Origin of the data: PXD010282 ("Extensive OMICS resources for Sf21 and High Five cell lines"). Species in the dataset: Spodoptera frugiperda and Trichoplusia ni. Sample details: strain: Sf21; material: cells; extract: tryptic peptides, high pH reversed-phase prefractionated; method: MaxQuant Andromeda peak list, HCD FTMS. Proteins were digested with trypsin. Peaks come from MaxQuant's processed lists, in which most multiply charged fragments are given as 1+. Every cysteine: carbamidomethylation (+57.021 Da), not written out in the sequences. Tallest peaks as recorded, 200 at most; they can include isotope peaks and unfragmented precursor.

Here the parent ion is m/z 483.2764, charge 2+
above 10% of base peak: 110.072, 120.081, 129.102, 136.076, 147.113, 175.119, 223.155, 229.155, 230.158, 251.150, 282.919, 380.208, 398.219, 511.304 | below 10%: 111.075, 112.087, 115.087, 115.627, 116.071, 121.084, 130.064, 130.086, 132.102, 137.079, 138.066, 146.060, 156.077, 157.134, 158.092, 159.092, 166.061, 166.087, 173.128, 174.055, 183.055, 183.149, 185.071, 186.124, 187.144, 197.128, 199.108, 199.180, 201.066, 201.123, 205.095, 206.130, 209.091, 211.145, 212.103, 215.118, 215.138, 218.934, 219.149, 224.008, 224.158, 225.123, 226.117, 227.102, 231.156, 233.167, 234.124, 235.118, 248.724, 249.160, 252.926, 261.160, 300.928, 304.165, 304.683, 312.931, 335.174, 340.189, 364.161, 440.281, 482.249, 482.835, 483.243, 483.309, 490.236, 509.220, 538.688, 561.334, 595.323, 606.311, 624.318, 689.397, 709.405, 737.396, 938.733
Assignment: HLFLPEPL, probability 0.80
Neutral mass: 964.538 Da
Fragment matches:
immonium H	110.072
immonium H isotope	111.075
immonium F	120.081
immonium F isotope	121.084
y1	132.102
int. PE-CO	199.108
int. PE-H2O	209.091
y2-H2O	211.145
a2	223.155
a2 isotope	224.158
int. PE	227.102
y2	229.155
y2 isotope	230.158
int. LF-CO	233.167
b2	251.150
int. LF	261.160
b5++	304.683
y3-H2O	340.189
b3-H2O	380.208
b3	398.219
a4	483.309
b4	511.304
a6	709.405
b6	737.396